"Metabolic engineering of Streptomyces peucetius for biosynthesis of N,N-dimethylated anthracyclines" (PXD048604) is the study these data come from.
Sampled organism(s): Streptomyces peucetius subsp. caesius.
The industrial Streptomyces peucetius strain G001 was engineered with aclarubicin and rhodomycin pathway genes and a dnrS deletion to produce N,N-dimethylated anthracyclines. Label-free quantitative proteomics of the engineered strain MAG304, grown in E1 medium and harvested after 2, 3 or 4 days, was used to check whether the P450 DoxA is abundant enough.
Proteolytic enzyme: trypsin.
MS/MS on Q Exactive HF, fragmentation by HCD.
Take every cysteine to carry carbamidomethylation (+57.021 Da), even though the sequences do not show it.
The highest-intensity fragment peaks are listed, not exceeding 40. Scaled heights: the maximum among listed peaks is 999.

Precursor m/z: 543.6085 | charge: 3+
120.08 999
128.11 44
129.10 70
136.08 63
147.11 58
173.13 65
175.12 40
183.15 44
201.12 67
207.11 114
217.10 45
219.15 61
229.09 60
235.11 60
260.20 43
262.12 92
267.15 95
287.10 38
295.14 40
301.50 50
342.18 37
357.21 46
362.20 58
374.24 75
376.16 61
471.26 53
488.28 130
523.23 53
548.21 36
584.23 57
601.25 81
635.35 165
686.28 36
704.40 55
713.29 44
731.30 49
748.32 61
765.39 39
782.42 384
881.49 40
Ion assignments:
y1 +K	147.11
y2 +L	260.20
y3 +N	374.24
y4 +N	488.28
y5 +F	635.35
y6 +F	782.42
y7 +V	881.49
b2 +VT	201.12
b6	601.25
b7 +F	748.32
y1-18	129.10
y3-17	357.21
y4-17	471.26
y6-17	765.39
b6-17	584.23
b7-17	731.30
a2	173.13
internal NN	229.09
internal NF	262.12
internal FF-28	267.15
internal NDG	287.10
internal FF	295.14
internal NNL	342.18
internal FNN	376.16
internal FFNN	523.23
immonium F	120.08
Ranked matches:
  VTNDGNFVFFNNLK [almost certain]
Bonds covered: 9 of 13; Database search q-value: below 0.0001; Protein's organism: Streptomyces peucetius